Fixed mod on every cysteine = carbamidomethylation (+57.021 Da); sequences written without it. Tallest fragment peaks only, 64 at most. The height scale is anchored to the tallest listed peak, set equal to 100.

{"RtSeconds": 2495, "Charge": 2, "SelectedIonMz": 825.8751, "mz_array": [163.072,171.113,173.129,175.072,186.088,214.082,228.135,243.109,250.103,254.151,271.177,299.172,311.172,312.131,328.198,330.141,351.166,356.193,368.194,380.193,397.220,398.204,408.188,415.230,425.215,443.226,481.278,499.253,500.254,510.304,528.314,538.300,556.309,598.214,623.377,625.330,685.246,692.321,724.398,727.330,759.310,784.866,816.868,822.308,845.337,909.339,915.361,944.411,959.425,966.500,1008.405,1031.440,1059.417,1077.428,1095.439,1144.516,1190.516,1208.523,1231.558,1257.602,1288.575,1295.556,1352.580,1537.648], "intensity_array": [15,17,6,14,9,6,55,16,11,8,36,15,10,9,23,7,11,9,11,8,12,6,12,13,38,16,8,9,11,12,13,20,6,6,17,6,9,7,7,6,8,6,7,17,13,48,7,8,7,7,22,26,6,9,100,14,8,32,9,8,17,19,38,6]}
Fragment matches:
  163.072 y2
  250.103 y3
  598.214 y7
  685.246 y8
  822.308 y9
  909.339 y10
  1008.405 y11
  1095.439 y12
  1208.523 y13
  1295.556 y14
  1352.580 y15
  1537.648 y18
  171.113 b2
  228.135 b3
  299.172 b4
  356.193 b5
  443.226 b6
  556.309 b7
  966.500 b11
  845.337 y10-CH4SO
  944.411 y11-CH4SO
  1031.440 y12-CH4SO
  1077.428 y12-H2O
  1190.516 y13-H2O
  1231.558 y14-CH4SO
  1288.575 y15-CH4SO
  425.215 b6-H2O
  538.300 b7-H2O
  625.330 b8-H2O
  724.398 b9-H2O
  692.321 b16-H2O²⁺
  271.177 a4
  328.198 a5
  415.230 a6
  528.314 a7
  816.868 precursor-H2O²⁺
  175.072 int. SS
  186.088 int. GGA
  243.109 int. GGAG
  312.131 int. SHS
Possible peptides:
1) LGGAGSISVSHSGM[Oxidation]GSSSG [confident]
Mods: oxidation on M14; Molecular formula: C64H107N21O28S; Precursor mass error: +2.5 ppm; Matched intensity: 78%; Protein match: Keratin, type II cytoskeletal 2 oral (KRT76, Q01546); Residues: 585-603; Order not shown by the fragments: G13-S16, S18-G19

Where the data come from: Species: Homo sapiens. Frag. method: HCD.